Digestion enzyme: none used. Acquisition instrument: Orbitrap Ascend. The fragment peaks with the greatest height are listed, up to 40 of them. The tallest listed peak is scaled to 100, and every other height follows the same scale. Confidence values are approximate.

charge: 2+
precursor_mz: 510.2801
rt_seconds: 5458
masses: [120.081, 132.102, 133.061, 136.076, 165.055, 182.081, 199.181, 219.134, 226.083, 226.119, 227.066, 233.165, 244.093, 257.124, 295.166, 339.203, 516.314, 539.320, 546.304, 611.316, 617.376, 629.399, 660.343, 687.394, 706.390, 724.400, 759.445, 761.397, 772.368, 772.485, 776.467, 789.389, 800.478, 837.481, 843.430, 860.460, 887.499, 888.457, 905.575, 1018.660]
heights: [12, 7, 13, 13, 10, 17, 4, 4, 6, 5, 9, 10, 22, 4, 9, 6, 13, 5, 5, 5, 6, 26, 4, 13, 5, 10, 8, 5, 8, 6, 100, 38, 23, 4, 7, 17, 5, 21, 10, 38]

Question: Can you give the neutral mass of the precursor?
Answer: 1018.546 Da, calculated as (m/z − 1.00728) × 2.

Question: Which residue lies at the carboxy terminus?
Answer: Leucine or isoleucine, written L/I.

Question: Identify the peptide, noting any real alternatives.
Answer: DQFLREVL [0.99]

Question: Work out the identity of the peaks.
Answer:
- imm F, 120.08
- y1, 132.10
- b2-H2O, 226.08
- b2-NH3, 227.07
- b2, 244.09
- y4, 516.31
- FLRE internal, 546.30
- y5, 629.40
- b5, 660.34
- y6-NH3, 759.45
- a6, 761.40
- b6-NH3, 772.37
- y6, 776.47
- b6, 789.39
- a7, 860.46
- y7-NH3, 887.50
- b7, 888.46